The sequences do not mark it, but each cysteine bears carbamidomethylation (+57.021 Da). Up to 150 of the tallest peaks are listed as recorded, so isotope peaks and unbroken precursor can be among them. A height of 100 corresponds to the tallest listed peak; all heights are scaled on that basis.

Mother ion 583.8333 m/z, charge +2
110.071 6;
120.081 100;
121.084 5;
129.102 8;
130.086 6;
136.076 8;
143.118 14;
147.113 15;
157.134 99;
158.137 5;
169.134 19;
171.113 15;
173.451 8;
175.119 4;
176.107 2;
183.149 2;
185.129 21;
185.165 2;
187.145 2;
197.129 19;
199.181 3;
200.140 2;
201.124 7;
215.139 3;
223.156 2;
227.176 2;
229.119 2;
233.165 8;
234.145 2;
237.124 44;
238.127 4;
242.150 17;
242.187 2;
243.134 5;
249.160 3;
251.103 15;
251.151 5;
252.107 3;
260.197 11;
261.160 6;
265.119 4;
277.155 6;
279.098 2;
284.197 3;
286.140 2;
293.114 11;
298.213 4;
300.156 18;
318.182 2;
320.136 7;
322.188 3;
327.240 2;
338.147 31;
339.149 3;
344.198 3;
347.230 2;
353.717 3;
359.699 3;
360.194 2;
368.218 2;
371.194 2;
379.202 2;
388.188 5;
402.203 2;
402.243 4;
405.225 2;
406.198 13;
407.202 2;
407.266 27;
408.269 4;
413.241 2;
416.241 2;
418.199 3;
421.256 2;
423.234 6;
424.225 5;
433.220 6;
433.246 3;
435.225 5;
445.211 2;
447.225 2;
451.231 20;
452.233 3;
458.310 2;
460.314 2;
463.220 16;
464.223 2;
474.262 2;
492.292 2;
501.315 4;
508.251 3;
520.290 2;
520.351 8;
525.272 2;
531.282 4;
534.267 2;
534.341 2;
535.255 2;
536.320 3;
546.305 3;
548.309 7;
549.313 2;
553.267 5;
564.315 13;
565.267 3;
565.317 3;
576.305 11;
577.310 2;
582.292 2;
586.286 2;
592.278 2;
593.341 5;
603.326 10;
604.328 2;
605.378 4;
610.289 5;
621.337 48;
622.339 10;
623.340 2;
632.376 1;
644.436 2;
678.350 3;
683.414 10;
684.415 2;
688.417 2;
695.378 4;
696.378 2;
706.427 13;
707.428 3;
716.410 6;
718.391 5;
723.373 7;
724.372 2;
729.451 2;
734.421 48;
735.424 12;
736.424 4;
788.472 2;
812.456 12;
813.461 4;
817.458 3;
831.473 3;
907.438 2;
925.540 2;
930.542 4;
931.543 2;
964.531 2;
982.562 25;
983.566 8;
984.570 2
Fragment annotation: 237.124 y2 +FA; 433.246 y4 +PV; 338.147 b3 +EAH; 451.231 b4 +L; 564.315 b5 +L; 621.337 b6 +G; 734.421 b7 +I; 831.473 b8 +P; 416.241 b8^2; 930.542 b9 +V; 318.182 y3-H2O; 320.136 b3-H2O; 433.220 b4-H2O; 546.305 b5-H2O; 603.326 b6-H2O; 716.410 b7-H2O; 423.234 a4; 536.320 a5; 593.341 a6; 706.427 a7; 284.197 internal-LLG; 322.188 internal-AHL; 344.198 internal-PVF; 421.256 internal-HLLG; 110.071 imm(H); 120.081 imm(F); 121.084 imm(F) isotope; 238.127 y2 isotope; 339.149 b3 isotope; 452.233 b4 isotope; 565.317 b5 isotope; 604.328 b6-H2O isotope; 622.339 b6 isotope; 623.340 b6 2nd isotope; 707.428 a7 isotope; 735.424 b7 isotope; 736.424 b7 2nd isotope; 931.543 b9 isotope
Shortlist:
  EAHLLGIPVFA - 0.99
Elemental formula: C56H87N13O14; Calculated mass: 1165.6495 Da; Error: +2.1 ppm; Explained intensity: 39%; Bonds covered: 7 of 10; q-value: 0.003; Protein match: Small ribosomal subunit protein uS2 (rpsB, Q8RIH7); Location: 176-186; Organism: Fusobacterium nucleatum; Measured neutral mass: 1165.652 Da; Peptide ends: one end was not made by the enzyme; Residues whose order the peaks leave open: E1-H3, F10-A11

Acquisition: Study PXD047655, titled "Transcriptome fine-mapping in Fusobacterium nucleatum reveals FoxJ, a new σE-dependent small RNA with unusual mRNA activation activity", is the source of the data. The specimen is from Fusobacterium nucleatum subsp. nucleatum ATCC 23726. The study maps transcript 5' and 3' ends in Fusobacterium nucleatum and characterises FoxJ, a sigma E-dependent small RNA. Proteomics compared cells overexpressing FoxJ from a plasmid with empty-plasmid controls, by analysis of an excised SDS gel band and by label-free total proteome analysis. The sample: strain: ATCC 23726; material: cells; genome: NZ_CP028109.1. Digested with trypsin. Instrument: Orbitrap Fusion, HCD.